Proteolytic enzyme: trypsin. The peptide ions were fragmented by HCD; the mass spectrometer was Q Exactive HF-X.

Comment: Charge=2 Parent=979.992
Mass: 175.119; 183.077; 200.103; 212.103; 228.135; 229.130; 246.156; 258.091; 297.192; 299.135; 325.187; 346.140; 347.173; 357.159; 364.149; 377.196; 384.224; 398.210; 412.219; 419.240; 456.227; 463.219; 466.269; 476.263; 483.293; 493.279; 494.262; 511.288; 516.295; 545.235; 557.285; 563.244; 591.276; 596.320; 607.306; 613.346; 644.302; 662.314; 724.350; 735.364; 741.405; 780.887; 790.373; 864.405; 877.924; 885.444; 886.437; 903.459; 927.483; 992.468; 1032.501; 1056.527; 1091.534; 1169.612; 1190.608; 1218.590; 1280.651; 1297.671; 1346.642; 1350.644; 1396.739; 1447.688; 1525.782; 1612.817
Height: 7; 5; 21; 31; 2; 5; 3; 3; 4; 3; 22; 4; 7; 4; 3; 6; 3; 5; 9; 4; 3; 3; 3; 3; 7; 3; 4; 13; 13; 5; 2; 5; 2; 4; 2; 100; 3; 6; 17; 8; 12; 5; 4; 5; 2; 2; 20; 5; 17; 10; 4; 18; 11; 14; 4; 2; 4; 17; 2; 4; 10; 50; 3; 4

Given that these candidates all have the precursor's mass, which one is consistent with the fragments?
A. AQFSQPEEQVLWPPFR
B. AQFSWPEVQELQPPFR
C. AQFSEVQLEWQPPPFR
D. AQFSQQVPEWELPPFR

C: AQFSEVQLEWQPPPFR. b and y ions that find a matching peak: 7 for A, 7 for B, 21 for C and 8 for D.

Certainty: 99%
Annotated peaks: 175.119 -> y1+ | 183.077 -> b2-NH3+ | 200.103 -> b2+ | 228.135 -> int VQ | 346.140 -> int FSE-H2O | 347.173 -> b3+ | 364.149 -> int FSE | 419.240 -> y3+ | 463.219 -> int FSEV | 516.295 -> y4+ | 545.235 -> b5-H2O+ | 563.244 -> b5+ | 596.320 -> y5-NH3+ | 613.346 -> y5+ | 644.302 -> b6-H2O+ | 662.314 -> b6+ | 741.405 -> y6+ | 790.373 -> b7+ | 885.444 -> b8-H2O+ | 886.437 -> b8-NH3+ | 903.459 -> b8+ | 927.483 -> y7+ | 1032.501 -> b9+ | 1056.527 -> y8+ | 1169.612 -> y9+ | 1218.590 -> b10+ | 1280.651 -> y10-NH3+ | 1297.671 -> y10+ | 1346.642 -> b11+ | 1396.739 -> y11+ | 1525.782 -> y12+ | 1612.817 -> y13+
Apparently also in the isolation window: VSPNLPC(+57.02)VVQEGAMVMAR (2+), giving 246.156 -> y2+ | 377.196 -> y3+ | 476.263 -> y4+ | 511.288 -> b5+ | 607.306 -> y5+ | 735.364 -> y7+ | 864.405 -> y8+ | 992.468 -> y9+ | 1091.534 -> y10+ | 1190.608 -> y11+ | 1447.688 -> y13+